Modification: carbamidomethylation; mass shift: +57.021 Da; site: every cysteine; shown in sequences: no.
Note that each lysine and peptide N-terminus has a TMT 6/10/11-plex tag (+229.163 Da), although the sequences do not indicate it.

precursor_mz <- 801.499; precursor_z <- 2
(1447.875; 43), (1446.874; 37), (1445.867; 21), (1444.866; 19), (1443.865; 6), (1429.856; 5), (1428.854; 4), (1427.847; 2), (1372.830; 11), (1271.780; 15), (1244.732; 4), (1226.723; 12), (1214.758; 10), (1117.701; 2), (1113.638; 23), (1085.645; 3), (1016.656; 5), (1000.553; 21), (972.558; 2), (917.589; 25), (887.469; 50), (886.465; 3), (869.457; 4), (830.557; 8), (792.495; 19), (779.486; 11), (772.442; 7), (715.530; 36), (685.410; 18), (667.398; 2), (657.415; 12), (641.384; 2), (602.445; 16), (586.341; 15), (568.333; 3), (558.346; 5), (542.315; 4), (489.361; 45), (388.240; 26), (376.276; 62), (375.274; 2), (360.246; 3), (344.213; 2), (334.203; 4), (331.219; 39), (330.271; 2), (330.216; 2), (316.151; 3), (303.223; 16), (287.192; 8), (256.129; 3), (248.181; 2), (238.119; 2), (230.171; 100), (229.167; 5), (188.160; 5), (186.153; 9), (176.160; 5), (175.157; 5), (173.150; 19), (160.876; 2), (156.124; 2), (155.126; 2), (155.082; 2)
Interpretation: TGPTVSDLILK, almost certain
Molecular formula: C67[13C]8H130N14[15N]2O21
Calculated mass: 1600.9806 Da
Cleavages seen: 10 of 10
Source protein: Si:ch211-103n10.5 (A0A669DER9)
Protein positions: 28-38
Species: Oreochromis niloticus
Neutral mass: 1600.983 Da
Assignments:
m/z 155.082: internal GP
m/z 230.171: intact tag
m/z 238.119: internal GPT-H2O
m/z 256.129: internal GPT
m/z 303.223: a1
m/z 316.151: internal SDL
m/z 331.219: b1
m/z 360.246: a2
m/z 376.276: y1
m/z 388.240: b2
m/z 489.361: y2
m/z 558.346: a4
m/z 568.333: b4-H2O
m/z 586.341: b4
m/z 602.445: y3
m/z 657.415: a5
m/z 667.398: b5-H2O
m/z 685.410: b5
m/z 715.530: y4
m/z 772.442: b6
m/z 792.495: precursor-H2O++
m/z 830.557: y5
m/z 869.457: b7-H2O
m/z 887.469: b7
m/z 917.589: y6
m/z 972.558: a8
m/z 1000.553: b8
m/z 1016.656: y7
m/z 1085.645: a9
m/z 1113.638: b9
m/z 1117.701: y8
m/z 1214.758: y9
m/z 1226.723: b10
m/z 1271.780: y10

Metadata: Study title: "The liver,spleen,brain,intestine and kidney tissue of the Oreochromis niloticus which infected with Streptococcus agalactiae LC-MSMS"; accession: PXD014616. Material from Oreochromis niloticus niloticus was analysed. The protease here was trypsin. The fragmentation method was HCD, and the measurements were made on Q Exactive.